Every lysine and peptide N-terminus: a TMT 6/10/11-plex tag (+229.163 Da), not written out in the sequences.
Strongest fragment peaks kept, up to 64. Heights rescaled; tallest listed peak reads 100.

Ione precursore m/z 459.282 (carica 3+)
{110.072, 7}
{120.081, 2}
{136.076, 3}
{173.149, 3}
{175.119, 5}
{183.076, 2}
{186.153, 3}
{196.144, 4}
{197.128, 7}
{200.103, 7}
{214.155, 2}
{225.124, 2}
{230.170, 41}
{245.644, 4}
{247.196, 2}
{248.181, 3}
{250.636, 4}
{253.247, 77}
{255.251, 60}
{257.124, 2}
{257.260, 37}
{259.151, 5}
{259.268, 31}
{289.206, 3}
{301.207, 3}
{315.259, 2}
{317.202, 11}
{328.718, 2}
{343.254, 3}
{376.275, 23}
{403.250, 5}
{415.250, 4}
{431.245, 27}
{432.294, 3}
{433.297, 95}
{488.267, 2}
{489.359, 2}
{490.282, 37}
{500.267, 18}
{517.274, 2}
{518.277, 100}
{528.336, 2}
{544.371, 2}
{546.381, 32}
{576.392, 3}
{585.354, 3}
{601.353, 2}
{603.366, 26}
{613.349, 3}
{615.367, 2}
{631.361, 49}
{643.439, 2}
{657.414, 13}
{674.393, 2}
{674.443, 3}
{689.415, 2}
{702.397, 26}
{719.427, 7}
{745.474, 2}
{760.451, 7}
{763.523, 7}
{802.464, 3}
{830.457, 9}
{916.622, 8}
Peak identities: 376.275 = y1 | 433.297 = y2 | 546.381 = y3 | 674.443 = y4 | 745.474 = y5 | 317.202 = b1 | 431.245 = b2 | 518.277 = b3 | 631.361 = b4 | 702.397 = b5 | 830.457 = b6 | 657.414 = y4-17 | 500.267 = b3-18 | 613.349 = b4-18 | 289.206 = a1 | 403.250 = a2 | 490.282 = a3 | 603.366 = a4 | 802.464 = a6 | 200.103 = int. AQ | 230.170 = whole tag
Likeliest peptide: SNSLAQLGK
Conf.: very strong
Other possibilities: none in contention
PTMs: only the fixed ones
Formula: C54[13C]8H108N14[15N]2O18
Theoretical neutral mass: 1374.8237 Da
Explained intensity: 61%
Precursor neutral mass: 1374.824 Da

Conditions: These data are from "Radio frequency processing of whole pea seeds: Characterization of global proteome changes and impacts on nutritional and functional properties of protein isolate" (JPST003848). The sample originates from Lathyrus oleraceus subsp. oleraceus. Sample details: material: seed protein isolate. Proteolysis: trypsin. Measurements were performed with Q Exactive as the instrument.